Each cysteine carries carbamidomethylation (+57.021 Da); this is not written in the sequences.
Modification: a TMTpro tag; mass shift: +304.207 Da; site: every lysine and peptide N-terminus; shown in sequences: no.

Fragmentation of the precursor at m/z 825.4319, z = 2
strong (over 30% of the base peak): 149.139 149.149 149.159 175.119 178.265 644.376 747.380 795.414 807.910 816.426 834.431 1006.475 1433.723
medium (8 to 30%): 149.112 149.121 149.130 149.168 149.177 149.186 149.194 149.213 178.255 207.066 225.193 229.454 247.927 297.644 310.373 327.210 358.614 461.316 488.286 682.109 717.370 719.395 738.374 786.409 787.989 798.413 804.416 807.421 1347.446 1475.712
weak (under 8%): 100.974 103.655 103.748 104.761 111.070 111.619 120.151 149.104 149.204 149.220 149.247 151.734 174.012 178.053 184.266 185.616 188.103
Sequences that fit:
1. REEDGDELARR	fairly confident, 90%
Chemical formula: C60[13C]7H113N21[15N]2O25
Theoretical neutral mass: 1648.8454 Da
Mass error: +2.4 ppm
Intensity explained: 32%
Bond coverage: 5 of 10
Species: Mus musculus
Peak assignments: 175.119 (y1); 644.376 (y5); 816.426 (y7); 461.316 (b1); 719.395 (b3); 834.431 (b4); 1006.475 (b6); 1475.712 (b10); 738.374 (b10++); 798.413 (y7-H2O)

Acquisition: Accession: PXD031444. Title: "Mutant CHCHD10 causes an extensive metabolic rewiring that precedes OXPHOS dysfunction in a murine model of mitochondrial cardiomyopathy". Material from Mus musculus was analysed. Recorded for this sample: material: heart. Digestion: trypsin. Instrument used: Orbitrap Fusion Lumos. Fragmentation used: HCD.